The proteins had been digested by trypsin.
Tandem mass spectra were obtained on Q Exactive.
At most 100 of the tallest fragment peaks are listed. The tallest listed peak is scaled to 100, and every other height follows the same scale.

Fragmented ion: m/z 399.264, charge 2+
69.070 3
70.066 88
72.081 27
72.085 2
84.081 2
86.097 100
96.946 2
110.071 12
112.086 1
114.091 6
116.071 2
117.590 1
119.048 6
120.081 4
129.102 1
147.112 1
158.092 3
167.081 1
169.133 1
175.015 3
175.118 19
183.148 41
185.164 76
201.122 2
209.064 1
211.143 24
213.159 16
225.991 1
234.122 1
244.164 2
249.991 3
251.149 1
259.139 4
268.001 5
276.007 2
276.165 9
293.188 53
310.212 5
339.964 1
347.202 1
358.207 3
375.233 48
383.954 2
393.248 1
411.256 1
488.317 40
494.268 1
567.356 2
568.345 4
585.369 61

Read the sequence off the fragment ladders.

Precursor (2+) at m/z 399.264: neutral mass 796.513 Da.

Take water plus a proton (19.018) as the start and read the y series from the C-terminus:
y1 175.118: +156.100 = R
y2 276.165: +101.047 = T
y3 375.233: +99.068 = V
y4 488.317: +113.084 = L/I
y5 585.369: +97.052 = P
Gap from the last y ion to MH+: 212.15 = maybe L/I + V; order not shown

b ladder, starting at 1.007 for a proton, read from the N-terminus:
b2 213.159: +212.152 = maybe L/I + V; order not shown
b3 310.212: +97.053 = P

Together the steps give <gap 212.152>PLVTR, with each open stretch written as its mass. I and L are not distinguished.

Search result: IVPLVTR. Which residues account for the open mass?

212.152 = IV (calculated 212.152)
Calculated mass 796.517 Da; observed 796.513 Da.

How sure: confident, 98%
Fragment ions:
70.066 imm P
72.081 imm V
86.097 imm L/I
112.086 imm R-NH3
158.092 y1-NH3
175.118 y1
183.148 PL-CO internal
185.164 a2
201.122 VT internal
211.143 PL internal
213.159 b2
259.139 y2-NH3
276.165 y2
293.188 y5 2+
310.212 b3
358.207 y3-NH3
375.233 y3
411.256 PLVT internal
488.317 y4
567.356 y5-H2O
568.345 y5-NH3
585.369 y5